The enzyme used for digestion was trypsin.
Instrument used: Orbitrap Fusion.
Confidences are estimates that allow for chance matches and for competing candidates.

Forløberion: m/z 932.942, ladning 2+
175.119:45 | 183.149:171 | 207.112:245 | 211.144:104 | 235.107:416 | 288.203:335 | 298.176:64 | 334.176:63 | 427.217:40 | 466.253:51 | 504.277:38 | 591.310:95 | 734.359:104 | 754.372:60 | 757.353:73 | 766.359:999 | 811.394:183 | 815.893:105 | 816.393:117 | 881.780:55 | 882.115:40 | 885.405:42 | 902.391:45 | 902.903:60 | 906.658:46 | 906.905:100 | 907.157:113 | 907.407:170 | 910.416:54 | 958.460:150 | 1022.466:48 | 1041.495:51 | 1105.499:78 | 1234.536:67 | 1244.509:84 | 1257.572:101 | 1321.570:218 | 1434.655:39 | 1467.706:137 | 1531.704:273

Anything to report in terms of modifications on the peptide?
Yes, record oxidation on M8.

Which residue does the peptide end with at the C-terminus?
Arginine, symbol R.

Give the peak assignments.
- y1 +R, 175.119
- y2 +L, 288.203
- y4 +TD, 504.277
- y5 +S, 591.310
- y6 +Y, 754.372
- y7 +G, 811.394
- y8 +F, 958.460
- y9 +M(ox), 1105.499
- y10 +E, 1234.536
- y11 +S, 1321.570
- y12 +L, 1434.655
- y13 +P, 1531.704
- y13^2, 766.359
- y14^2 +V, 815.893
- b2 +AY, 235.107
- b3 +V, 334.176
- y9-CH4SO, 1041.495
- y11-CH4SO, 1257.572
- y13-CH4SO, 1467.706
- y13-CH4SO^2, 734.359
- y13-H2O^2, 757.353
- a2, 207.112
- internal PL-CO, 183.149
- internal PL, 211.144
- internal PLS, 298.176
- internal PLSE, 427.217
- y14^2 iso1, 816.393

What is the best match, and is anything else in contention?
AYVPLSEM(ox)FGYSTDLR - 0.99

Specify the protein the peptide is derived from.
Elongation factor G (fusA, A0A3E2VS62, Enterocloster citroniae), residues 657 to 672; number of other genes with the same peptide: 2.

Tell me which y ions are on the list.
y1, y2, y4, y5, y6, y7, y8, y9, y10, y11, y12, y13 and y14.

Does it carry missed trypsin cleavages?
No.

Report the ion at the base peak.
The signal at m/z 766.359 corresponds to y13^2, namely the last 13 residues (PLSEMFGYSTDLR), charge 2+.